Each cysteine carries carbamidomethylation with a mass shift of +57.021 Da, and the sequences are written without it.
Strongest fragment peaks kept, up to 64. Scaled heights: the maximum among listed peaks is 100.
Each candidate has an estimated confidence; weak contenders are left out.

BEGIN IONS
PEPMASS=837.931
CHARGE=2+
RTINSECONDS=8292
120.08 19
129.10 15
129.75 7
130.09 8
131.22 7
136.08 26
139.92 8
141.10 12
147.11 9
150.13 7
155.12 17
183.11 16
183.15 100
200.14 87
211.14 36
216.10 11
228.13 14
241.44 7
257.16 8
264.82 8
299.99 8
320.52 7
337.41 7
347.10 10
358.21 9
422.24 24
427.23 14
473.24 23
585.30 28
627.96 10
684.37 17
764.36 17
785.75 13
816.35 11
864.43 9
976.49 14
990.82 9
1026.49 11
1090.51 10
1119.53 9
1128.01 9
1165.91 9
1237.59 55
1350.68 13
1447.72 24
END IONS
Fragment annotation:
120.08 → imm(F)
129.10 → y1-H2O
130.09 → y1-NH3
136.08 → imm(Y)
147.11 → y1
183.15 → int IP-CO
200.14 → a2
211.14 → int IP
228.13 → b2
257.16 → y2-H2O
358.21 → int PIF
422.24 → y3
473.24 → int PIFD
585.30 → y4
684.37 → y5
764.36 → int PIFDYQ
1090.51 → y8
1237.59 → y9
1350.68 → y10
1447.72 → y11
Proposed peptide: NIPIFDYQVYFQK, 0.99
Molecular formula: C82H115N17O21
Monoisotopic mass: 1673.8453 Da
Explained intensity: 68%
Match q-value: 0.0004
Measured neutral mass: 1673.847 Da
Order not shown by the fragments: N1-I2, D6-Q8, F11-Q12

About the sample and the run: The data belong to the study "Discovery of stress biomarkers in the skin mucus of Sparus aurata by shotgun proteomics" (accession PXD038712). Origin (species): Sparus aurata. Sample conditions: material: skin mucus; treatment: hypoxia. The enzyme used for digestion was trypsin. These spectra were measured on Q Exactive.